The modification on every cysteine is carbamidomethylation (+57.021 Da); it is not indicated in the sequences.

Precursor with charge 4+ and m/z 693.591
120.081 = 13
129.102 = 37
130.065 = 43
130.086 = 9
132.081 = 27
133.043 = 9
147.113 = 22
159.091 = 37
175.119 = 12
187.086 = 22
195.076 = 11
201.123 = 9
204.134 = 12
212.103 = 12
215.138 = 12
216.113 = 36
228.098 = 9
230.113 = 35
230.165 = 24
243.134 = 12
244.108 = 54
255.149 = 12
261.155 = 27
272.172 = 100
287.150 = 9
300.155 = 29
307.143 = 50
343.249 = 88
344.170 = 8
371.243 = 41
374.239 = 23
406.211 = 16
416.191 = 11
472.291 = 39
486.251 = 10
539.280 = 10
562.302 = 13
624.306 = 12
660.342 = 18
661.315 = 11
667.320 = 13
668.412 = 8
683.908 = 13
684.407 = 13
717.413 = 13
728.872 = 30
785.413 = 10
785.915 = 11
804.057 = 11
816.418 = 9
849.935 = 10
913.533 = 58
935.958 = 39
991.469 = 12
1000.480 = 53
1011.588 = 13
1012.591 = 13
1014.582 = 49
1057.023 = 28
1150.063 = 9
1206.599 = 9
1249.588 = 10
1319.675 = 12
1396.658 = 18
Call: GWTQWIEGDELHLEMRVEGVVCK (99%)
Modifications: only the fixed ones | Monoisotopic mass: 2770.3207 Da | Intensity explained: 43% | Protein match: Retinol-binding protein 1 (RBP1, P09455) | Protein positions: 106-128 | Order not shown by the fragments: G1-W2, T3-Q4, G8-D9, M15-R16, V17-E18, G19-V20
Matched peaks:
- y1-H2O+, 129.102
- y1-NH3+, 130.086
- immonium C(cam), 133.043
- y1+, 147.113
- immonium W, 159.091
- a2+, 216.113
- b2+, 244.108
- int IEG, 300.155
- y2+, 307.143
- y3+, 406.211
- int WTQ, 416.191
- y12+++, 486.251
- y9++, 539.280
- y5+, 562.302
- y16+++, 624.306
- y11++, 660.342
- b16+++, 661.315
- y17+++, 667.320
- y12++, 728.872
- y13++, 785.413
- y13++ isotope, 785.915
- y14++, 849.935
- y16++, 935.958
- b16++, 991.469
- y17++, 1000.480
- y18++, 1057.023
- y19++, 1150.063
- y10+, 1206.599
- y11+, 1319.675

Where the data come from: The biological source of the sample is Homo sapiens. Protein cleavage by trypsin. The experiment used HCD for fragmentation.